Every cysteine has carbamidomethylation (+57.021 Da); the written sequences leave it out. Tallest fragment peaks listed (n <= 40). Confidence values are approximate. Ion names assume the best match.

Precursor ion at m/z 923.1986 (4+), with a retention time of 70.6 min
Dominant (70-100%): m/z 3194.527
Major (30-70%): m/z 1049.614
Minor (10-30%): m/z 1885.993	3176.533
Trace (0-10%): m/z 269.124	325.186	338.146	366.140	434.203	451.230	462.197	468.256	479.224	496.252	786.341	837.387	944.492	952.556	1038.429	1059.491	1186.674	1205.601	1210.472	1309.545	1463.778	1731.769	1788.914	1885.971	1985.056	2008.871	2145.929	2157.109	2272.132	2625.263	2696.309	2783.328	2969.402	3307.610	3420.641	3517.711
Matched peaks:
- y31, 3194.527
- y11, 1049.614
- y18, 1885.993
- y31-H2O, 3176.533
- y21, 2157.109
- y19, 1985.056
- y10, 952.556
- b4-NH3, 366.140
- y22, 2272.132
- b5-NH3, 479.224
- y32, 3307.610
- y14, 1463.778
- y28, 2969.402
- b5, 496.252
- y27, 2783.328
- y12, 1186.674
- y26, 2696.309
- internal-PNL, 325.186
- y25, 2625.263
- b3, 269.124
- a5, 468.256
Suggested sequence: NGPNLPGAWSATDHN(deam)GDVPPLDYNHPPTIVAPAGAR
Posterior probability: 85%
Lower-ranked matches: nothing close
Elemental formula: C163H241N47O52; Precursor error: -0.2 ppm; Bond coverage: 15 of 35; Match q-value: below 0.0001; From protein: Amine oxidase (SMACR_05665, A0A8S8ZLH3); Taxon: Sordaria macrospora; Precursor neutral mass: 3688.765 Da

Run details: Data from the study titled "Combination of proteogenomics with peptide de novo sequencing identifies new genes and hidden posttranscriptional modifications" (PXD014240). Species sampled: Sordaria macrospora. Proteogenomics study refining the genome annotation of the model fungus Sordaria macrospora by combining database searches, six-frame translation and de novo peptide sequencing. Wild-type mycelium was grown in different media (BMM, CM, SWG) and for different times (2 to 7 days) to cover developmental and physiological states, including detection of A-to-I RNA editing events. Conditions of this sample: strain: R19027 (wild type); genotype: wild type; genome: PRJNA391581; material: mycelium; time: 7 days; medium: BMM liquid medium; method: trypsin digestion, pH 8. Protease: trypsin.